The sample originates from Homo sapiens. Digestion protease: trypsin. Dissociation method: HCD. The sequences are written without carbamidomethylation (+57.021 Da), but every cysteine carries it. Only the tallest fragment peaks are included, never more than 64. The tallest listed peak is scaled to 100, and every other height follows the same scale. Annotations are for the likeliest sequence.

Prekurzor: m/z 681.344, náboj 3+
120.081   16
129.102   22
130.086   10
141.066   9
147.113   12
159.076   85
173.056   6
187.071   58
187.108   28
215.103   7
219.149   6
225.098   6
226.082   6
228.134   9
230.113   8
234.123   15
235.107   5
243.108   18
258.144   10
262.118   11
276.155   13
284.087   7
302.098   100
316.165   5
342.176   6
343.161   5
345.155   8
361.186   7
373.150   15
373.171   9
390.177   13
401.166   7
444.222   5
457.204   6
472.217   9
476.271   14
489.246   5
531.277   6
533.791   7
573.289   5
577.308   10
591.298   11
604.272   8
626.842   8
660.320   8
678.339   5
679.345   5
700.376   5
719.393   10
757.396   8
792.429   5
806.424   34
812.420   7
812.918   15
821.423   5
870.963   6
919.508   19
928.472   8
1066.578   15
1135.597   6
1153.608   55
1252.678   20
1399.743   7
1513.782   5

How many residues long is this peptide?
A total of 18 residues.

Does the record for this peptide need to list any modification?
Yes, it has deamidation on Q17.

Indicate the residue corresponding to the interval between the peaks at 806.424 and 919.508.
The gap amounts to 113.084; the matching residue is leucine or isoleucine (L/I) at residue mass 113.084.

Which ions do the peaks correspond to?
F immonium	120.08
y1-H2O	129.10
y1-NH3	130.09
y1	147.11
a2	159.08
b2	187.07
int(VS)	187.11
int(DV)	215.10
int(VQ)	228.13
int(NF-CO)	234.12
int(SF)	235.11
int(QN)	243.11
y2-H2O	258.14
int(NF)	262.12
y2	276.16
b3-H2O	284.09
b3	302.10
int(VQN)	342.18
int(DVQ)	343.16
int(NFV)	361.19
a4	373.17
int(QNF)	390.18
b4	401.17
int(DVQN)	457.20
y4	476.27
int(VQNF)	489.25
y9 2+	533.79
y5-H2O	573.29
y10 2+	577.31
y5	591.30
y11 2+	626.84
y12 2+	700.38
y6	719.39
y13 2+	757.40
y7	806.42
y14-H2O 2+	812.42
y14-NH3 2+	812.92
y14 2+	821.42
y15 2+	870.96
y8	919.51
y16 2+	928.47
y9	1066.58
y10-H2O	1135.60
y10	1153.61
y11	1252.68
y12	1399.74
y13	1513.78

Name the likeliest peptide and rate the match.
DADVQNFVSFISKDSIQ[Deamidated]K, probability 99%

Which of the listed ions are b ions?
b2, b3 and b4.

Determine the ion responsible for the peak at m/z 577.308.
mz=577.308; ion=y10 2+; description=the last 10 residues (SFISKDSIQK), charge 2+

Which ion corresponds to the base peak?
The annotation at m/z 302.098 is b3, which stands for the first 3 residues (DAD), charge 1+.

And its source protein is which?
Enoyl-CoA delta isomerase 1, mitochondrial (ECI1, P42126), residues 271 to 288.